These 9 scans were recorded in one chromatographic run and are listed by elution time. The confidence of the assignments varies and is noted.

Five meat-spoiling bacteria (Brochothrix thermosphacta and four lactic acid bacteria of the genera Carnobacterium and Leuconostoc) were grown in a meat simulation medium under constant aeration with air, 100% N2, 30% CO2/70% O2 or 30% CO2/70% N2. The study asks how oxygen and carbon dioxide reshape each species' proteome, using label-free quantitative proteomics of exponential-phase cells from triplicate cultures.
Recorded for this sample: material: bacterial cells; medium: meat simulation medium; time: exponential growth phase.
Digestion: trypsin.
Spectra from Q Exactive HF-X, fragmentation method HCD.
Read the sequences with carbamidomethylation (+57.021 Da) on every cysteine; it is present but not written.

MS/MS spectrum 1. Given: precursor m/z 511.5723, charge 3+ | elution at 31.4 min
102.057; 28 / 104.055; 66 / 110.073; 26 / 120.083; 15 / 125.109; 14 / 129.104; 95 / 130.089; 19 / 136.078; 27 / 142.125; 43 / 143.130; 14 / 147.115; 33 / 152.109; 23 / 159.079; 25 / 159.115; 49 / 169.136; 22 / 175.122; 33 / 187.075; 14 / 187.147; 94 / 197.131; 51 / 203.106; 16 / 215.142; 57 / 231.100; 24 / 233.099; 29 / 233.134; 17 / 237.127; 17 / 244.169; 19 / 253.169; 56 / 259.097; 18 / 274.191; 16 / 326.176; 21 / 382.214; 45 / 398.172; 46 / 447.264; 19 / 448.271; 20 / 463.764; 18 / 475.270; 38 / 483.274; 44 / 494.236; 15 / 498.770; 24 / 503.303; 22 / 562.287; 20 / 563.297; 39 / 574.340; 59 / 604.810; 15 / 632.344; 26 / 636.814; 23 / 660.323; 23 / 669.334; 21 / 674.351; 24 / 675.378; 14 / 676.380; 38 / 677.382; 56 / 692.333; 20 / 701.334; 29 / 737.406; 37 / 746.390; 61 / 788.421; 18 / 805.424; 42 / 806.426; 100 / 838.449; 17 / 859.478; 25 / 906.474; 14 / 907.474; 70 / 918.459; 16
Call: MEM[Oxidation]EHINENTIR 98%
Marked peaks: 102.057 (imm E) | 104.055 (imm M) | 110.073 (imm H) | 175.122 (y1) | 233.099 (a2) | 498.770 (y8^2) | 503.303 (y4) | 563.297 (y9^2) | 604.810 (y10-CH4SO^2) | 632.344 (y5) | 636.814 (y10^2) | 669.334 (y11-CH4SO^2) | 692.333 (y11-H2O^2) | 701.334 (y11^2) | 746.390 (y6) | 859.478 (y7)

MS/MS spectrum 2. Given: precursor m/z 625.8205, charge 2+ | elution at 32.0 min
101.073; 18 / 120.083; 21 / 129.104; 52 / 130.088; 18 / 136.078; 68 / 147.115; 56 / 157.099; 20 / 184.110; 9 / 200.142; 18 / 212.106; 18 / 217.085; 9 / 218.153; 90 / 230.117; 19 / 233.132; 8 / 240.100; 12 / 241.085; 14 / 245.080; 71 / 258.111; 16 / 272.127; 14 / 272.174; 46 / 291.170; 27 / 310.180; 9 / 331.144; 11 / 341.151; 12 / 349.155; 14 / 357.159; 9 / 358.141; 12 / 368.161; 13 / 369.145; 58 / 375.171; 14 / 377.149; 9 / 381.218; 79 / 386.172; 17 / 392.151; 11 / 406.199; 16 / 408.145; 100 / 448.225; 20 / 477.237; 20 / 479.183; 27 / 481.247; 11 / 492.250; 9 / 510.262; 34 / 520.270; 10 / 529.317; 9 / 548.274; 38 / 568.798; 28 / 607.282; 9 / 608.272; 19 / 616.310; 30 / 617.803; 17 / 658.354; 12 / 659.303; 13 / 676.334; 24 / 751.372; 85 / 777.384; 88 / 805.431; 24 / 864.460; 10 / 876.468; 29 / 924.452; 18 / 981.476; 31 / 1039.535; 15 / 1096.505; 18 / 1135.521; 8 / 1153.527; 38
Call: NPYAFEKEPR 99%
Marked peaks: 120.083 (imm F) | 136.078 (imm Y) | 184.110 (a2) | 212.106 (b2) | 272.174 (y2) | 357.159 (b3-H2O) | 358.141 (b3-NH3) | 375.171 (b3) | 520.270 (y8^2) | 529.317 (y4) | 568.798 (y9^2) | 658.354 (y5) | 805.431 (y6) | 876.468 (y7) | 1039.535 (y8)
Further peaks fit a co-eluting peptide: VGDGFTQAADGSK (2+, m/z 626.80): 147.115 (y1) | 157.099 (b2) | 272.127 (b3) | 291.170 (y3) | 406.199 (y4) | 477.237 (y5) | 548.274 (y6) | 676.334 (y7) | 777.384 (y8) | 924.452 (y9) | 981.476 (y10) | 1096.505 (y11) | 1153.527 (y12)

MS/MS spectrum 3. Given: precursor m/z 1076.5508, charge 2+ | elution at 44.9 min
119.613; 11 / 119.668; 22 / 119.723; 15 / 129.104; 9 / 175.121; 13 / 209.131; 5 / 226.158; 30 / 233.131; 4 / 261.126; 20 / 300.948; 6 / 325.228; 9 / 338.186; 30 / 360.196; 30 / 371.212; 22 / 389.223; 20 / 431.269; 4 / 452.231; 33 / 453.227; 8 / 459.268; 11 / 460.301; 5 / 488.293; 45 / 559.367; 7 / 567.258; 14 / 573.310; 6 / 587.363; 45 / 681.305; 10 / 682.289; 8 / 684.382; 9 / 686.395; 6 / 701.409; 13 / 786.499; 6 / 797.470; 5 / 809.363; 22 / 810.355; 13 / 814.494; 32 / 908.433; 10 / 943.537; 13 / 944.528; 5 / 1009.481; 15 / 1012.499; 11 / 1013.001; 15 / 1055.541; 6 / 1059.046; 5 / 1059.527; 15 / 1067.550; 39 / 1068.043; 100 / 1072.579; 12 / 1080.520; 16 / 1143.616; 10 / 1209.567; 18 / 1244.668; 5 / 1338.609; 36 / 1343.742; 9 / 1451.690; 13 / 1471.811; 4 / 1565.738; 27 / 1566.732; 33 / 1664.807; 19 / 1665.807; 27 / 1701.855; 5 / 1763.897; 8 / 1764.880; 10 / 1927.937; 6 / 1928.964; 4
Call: KPYVVNIEEATVQNDNYR 99%
Marked peaks: 175.121 (y1) | 209.131 (b2-NH3) | 226.158 (b2) | 233.131 (internal PY-CO) | 261.126 (internal PY) | 338.186 (y2) | 360.196 (internal PYV) | 371.212 (b3-H2O) | 389.223 (b3) | 452.231 (y3) | 459.268 (internal PYVV) | 460.301 (a4) | 488.293 (b4) | 559.367 (a5) | 567.258 (y4) | 573.310 (internal PYVVN) | 587.363 (b5) | 681.305 (y5) | 684.382 (b6-NH3) | 686.395 (internal PYVVNI) | 701.409 (b6) | 786.499 (a7) | 797.470 (b7-NH3) | 809.363 (y6) | 814.494 (b7) | 908.433 (y7) | 943.537 (b8) | 1009.481 (y8) | 1012.499 (y17^2) | 1013.001 (y17^2 iso1) | 1067.550 (precursor-H2O^2) | 1068.043 (precursor-NH3^2) | 1072.579 (b9) | 1080.520 (y9) | 1143.616 (b10) | 1209.567 (y10) | 1244.668 (b11) | 1338.609 (y11) | 1343.742 (b12) | 1451.690 (y12) | 1471.811 (b13) | 1565.738 (y13) | 1566.732 (y13 iso1) | 1664.807 (y14) | 1665.807 (y14 iso1)

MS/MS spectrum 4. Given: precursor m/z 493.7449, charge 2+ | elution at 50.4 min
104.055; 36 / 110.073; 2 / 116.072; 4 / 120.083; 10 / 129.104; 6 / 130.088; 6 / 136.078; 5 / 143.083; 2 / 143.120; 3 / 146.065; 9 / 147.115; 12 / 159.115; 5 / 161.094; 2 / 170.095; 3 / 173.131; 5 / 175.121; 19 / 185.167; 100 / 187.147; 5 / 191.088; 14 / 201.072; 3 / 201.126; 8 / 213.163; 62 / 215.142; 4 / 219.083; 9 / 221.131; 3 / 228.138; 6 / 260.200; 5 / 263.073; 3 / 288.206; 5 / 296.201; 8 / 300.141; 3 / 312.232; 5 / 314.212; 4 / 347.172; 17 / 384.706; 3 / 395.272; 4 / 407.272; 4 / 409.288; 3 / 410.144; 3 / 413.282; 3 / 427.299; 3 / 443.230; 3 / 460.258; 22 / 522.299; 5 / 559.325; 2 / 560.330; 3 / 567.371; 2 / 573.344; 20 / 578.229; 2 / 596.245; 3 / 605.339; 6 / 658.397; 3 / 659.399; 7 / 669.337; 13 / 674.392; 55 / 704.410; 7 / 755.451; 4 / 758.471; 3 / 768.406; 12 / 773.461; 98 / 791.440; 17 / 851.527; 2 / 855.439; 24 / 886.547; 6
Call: MSVM[Oxidation]DFIK 99%
Marked peaks: 104.055 (imm M) | 120.083 (imm F) | 129.104 (y1-H2O) | 130.088 (y1-NH3) | 147.115 (y1) | 191.088 (a2) | 201.072 (b2-H2O) | 219.083 (b2) | 260.200 (y2) | 300.141 (b3-H2O) | 384.706 (y6^2) | 407.272 (y3) | 410.144 (internal M[Oxidation]DF) | 522.299 (y4) | 605.339 (y5-CH4SO) | 669.337 (y5) | 704.410 (y6-CH4SO) | 768.406 (y6) | 791.440 (y7-CH4SO) | 855.439 (y7)
Further peaks fit a co-eluting peptide: VIVTLLGDR (2+, m/z 493.31): 175.121 (y1) | 213.163 (b2) | 312.232 (b3) | 347.172 (y3) | 413.282 (b4) | 460.258 (y4) | 573.344 (y5) | 674.392 (y6) | 773.461 (y7) | 886.547 (y8)

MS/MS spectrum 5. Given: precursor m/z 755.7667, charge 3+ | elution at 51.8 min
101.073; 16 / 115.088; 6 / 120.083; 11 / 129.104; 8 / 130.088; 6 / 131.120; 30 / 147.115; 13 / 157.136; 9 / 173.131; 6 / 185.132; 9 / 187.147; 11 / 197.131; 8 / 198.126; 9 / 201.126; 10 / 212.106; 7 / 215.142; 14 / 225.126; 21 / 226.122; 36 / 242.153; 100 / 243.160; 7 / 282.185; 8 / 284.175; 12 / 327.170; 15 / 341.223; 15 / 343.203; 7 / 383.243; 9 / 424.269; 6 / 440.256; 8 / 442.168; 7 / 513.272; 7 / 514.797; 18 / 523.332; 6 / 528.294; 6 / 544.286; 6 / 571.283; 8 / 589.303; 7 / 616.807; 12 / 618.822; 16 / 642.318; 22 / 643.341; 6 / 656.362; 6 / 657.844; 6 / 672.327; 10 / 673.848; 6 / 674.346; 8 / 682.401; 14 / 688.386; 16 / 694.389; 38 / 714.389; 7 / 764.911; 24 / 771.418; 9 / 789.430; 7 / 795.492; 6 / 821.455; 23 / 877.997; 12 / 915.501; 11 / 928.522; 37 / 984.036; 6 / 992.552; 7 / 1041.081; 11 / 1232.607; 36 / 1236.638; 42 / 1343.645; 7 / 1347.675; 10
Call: IAPQTLITINGDIPDRETGLK 99%
Marked peaks: 101.073 (imm Q) | 129.104 (y1-H2O) | 130.088 (y1-NH3) | 147.115 (y1) | 157.136 (a2) | 185.132 (b2) | 201.126 (y4-NH3^2) | 282.185 (b3) | 327.170 (internal PQT) | 343.203 (internal QTL) | 440.256 (internal PQTL) | 514.797 (y9^2) | 657.844 (y12^2) | 694.389 (y19^3) | 714.389 (y13^2) | 764.911 (y14^2) | 821.455 (y15^2) | 877.997 (y16^2) | 915.501 (y8) | 928.522 (y17^2) | 984.036 (y18-NH3^2) | 992.552 (y18^2) | 1041.081 (y19^2)
Further peaks fit a co-eluting peptide: LQVTVM[Oxidation]TIQPNDDIGLEVHK (3+, m/z 756.07): 242.153 (b2) | 284.175 (y2) | 341.223 (b3) | 383.243 (y3) | 682.401 (y6) | 789.430 (b7) | 1236.638 (y11)

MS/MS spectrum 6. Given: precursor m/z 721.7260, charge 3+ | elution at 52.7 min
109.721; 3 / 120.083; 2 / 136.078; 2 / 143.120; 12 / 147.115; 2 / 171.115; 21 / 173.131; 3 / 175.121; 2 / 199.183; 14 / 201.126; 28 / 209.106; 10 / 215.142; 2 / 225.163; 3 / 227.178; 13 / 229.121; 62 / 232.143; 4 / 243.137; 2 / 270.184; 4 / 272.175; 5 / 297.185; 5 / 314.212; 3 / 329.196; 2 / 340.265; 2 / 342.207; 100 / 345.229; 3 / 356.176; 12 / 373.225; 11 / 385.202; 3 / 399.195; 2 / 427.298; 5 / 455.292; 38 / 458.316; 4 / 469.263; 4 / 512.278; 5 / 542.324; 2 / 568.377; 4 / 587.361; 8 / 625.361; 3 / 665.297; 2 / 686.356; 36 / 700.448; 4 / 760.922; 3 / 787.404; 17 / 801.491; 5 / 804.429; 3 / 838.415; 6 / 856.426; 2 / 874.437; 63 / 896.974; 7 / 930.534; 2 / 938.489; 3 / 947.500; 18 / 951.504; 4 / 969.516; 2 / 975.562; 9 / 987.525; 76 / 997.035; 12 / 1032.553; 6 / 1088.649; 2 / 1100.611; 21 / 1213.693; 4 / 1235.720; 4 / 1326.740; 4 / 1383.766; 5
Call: VAVTGQSHGPELGETIELLGR 99%
Marked peaks: 143.120 (a2) | 171.115 (b2) | 175.121 (y1) | 232.143 (y2) | 270.184 (b3) | 345.229 (y3) | 458.316 (y4) | 587.361 (y5) | 700.448 (y6) | 760.922 (y14^2) | 801.491 (y7) | 804.429 (y15^2) | 896.974 (y17^2) | 930.534 (y8) | 938.489 (y18-H2O^2) | 947.500 (y18^2) | 997.035 (y19^2) | 1032.553 (y20^2) | 1326.740 (y12) | 1383.766 (y13)
Further peaks fit a co-eluting peptide: DILIISTPTDTPR (2+, m/z 721.41): 229.121 (b2) | 272.175 (y2) | 342.207 (b3) | 373.225 (y3) | 455.292 (b4) | 568.377 (b5) | 686.356 (y6) | 787.404 (y7) | 874.437 (y8) | 987.525 (y9) | 1100.611 (y10) | 1213.693 (y11)

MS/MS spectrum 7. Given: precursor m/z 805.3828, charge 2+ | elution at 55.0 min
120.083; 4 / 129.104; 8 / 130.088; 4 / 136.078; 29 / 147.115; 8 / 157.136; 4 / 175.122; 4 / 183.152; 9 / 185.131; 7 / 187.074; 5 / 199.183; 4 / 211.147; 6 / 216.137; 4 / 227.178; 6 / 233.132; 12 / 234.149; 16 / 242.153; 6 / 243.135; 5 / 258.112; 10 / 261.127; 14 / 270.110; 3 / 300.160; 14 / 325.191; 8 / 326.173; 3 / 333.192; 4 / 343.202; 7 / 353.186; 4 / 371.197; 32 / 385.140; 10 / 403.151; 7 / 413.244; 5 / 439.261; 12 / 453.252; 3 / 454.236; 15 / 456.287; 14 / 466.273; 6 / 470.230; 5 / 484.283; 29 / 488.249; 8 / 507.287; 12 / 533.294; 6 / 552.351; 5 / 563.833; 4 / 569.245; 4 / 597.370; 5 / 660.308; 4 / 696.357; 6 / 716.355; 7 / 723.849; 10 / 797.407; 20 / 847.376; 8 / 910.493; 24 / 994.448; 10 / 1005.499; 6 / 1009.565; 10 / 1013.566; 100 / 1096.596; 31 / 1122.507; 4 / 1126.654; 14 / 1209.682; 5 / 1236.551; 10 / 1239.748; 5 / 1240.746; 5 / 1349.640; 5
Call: YPLNQFMFDGYSK 99%
Marked peaks: 120.083 (imm F) | 129.104 (y1-H2O) | 130.088 (y1-NH3) | 136.078 (imm Y) | 147.115 (y1) | 216.137 (y2-H2O) | 233.132 (a2) | 234.149 (y2) | 261.127 (b2) | 325.191 (internal PLN) | 453.252 (internal PLNQ) | 454.236 (y4) | 723.849 (y12^2) | 847.376 (y7) | 994.448 (y8) | 1122.507 (y9) | 1236.551 (y10) | 1349.640 (y11)
Further peaks fit a co-eluting peptide: IAGELLPTVFHVASR (2+, m/z 805.47): 175.122 (y1) | 185.131 (b2) | 242.153 (b3) | 333.192 (y3) | 371.197 (b4) | 484.283 (b5) | 597.370 (b6) | 1013.566 (y9) | 1126.654 (y10)

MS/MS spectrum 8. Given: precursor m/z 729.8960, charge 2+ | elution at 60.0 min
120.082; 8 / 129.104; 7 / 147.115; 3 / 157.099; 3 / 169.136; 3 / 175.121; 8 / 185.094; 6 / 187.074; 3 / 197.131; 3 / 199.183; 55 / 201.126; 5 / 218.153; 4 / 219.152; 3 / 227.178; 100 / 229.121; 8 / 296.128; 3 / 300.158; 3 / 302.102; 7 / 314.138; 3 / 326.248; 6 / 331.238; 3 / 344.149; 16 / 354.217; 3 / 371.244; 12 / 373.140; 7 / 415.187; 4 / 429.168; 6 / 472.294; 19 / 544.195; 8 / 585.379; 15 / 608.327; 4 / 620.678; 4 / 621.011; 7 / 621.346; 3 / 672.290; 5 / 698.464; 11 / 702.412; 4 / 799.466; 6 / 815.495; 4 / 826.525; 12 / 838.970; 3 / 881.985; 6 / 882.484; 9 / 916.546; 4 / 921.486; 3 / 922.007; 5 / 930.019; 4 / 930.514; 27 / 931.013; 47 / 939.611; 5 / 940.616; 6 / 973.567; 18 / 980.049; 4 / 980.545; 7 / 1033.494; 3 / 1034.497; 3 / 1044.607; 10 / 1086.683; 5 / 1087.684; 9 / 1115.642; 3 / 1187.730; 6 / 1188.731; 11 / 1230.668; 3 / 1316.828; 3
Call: LDDAAGTIEELLAK 99%
Marked peaks: 129.104 (y1-H2O) | 147.115 (y1) | 201.126 (a2) | 218.153 (y2) | 229.121 (b2) | 331.238 (y3) | 344.149 (b3) | 415.187 (b4) | 702.412 (y6) | 815.495 (y7) | 916.546 (y8) | 973.567 (y9) | 1044.607 (y10) | 1115.642 (y11) | 1230.668 (y12)

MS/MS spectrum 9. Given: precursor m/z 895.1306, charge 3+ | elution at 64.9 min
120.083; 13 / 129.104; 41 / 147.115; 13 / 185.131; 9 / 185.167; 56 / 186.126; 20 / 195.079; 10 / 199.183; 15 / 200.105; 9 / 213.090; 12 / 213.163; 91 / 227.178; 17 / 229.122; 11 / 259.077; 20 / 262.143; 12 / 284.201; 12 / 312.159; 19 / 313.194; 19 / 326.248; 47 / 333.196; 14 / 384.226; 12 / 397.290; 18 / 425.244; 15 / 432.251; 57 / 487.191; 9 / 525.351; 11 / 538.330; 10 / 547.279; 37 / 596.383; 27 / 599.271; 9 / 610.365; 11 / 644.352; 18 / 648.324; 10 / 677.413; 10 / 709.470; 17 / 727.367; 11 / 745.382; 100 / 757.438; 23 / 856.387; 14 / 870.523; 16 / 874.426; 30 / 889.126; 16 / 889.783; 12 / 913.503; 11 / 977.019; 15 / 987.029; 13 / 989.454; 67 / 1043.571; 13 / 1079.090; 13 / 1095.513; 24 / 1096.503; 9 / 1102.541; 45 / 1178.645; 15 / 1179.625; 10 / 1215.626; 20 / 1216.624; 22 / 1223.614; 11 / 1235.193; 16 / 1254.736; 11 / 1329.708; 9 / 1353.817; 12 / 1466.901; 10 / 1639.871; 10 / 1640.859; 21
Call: QM[Oxidation]LDQVLDIFQIKPDYDLDVMK 60%
Marked peaks: 120.083 (imm F) | 129.104 (y1-H2O) | 147.115 (y1) | 259.077 (b2-NH3) | 487.191 (b4-NH3) | 889.126 (precursor-H2O^3) | 977.019 (y16^2) | 1095.513 (y9) | 1223.614 (y10)